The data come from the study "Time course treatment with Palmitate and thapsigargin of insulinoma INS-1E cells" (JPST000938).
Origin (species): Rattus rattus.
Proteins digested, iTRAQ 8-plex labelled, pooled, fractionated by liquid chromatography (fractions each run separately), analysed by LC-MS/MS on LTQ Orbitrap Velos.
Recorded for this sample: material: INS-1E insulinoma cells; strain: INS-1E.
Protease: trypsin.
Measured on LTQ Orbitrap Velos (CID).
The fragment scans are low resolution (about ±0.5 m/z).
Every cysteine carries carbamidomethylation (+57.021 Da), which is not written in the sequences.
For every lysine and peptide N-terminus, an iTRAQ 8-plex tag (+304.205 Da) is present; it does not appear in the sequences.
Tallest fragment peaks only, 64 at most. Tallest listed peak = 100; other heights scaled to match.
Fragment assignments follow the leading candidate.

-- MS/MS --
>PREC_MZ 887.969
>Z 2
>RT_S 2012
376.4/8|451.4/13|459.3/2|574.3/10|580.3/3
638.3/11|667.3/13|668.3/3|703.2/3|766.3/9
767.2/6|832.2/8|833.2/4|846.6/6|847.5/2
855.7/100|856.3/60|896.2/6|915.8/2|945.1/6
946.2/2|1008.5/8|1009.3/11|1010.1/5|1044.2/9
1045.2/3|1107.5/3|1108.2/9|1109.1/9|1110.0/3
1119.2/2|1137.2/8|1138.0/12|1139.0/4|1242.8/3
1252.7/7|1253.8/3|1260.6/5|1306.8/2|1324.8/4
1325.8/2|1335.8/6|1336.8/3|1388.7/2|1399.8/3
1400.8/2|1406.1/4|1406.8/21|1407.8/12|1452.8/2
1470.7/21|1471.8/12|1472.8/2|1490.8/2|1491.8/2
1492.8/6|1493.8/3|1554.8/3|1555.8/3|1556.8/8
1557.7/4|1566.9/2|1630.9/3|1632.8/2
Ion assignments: y(1) = 451.4 | y(2) = 580.3 | y(3) = 667.3 | y(4) = 766.3 | y(6) = 1008.5 | y(8) = 1252.7 | y(9) = 1399.8 | b(1) = 376.4 | b(3) = 638.3 | b(5) = 896.2 | b(6) = 1009.3 | b(7) = 1108.2 | y(3) 13C = 668.3 | b(6) 13C = 1010.1 | y(8) 13C = 1253.8 | y(9) 13C = 1400.8
Sequences that fit:
- AM(ox)DEEIVSEK (confidence 99%)
Molecular formula: C61[13C]14H127N17[15N]2O27S
Calculated mass: 1773.9280 Da
Intensity explained: 22%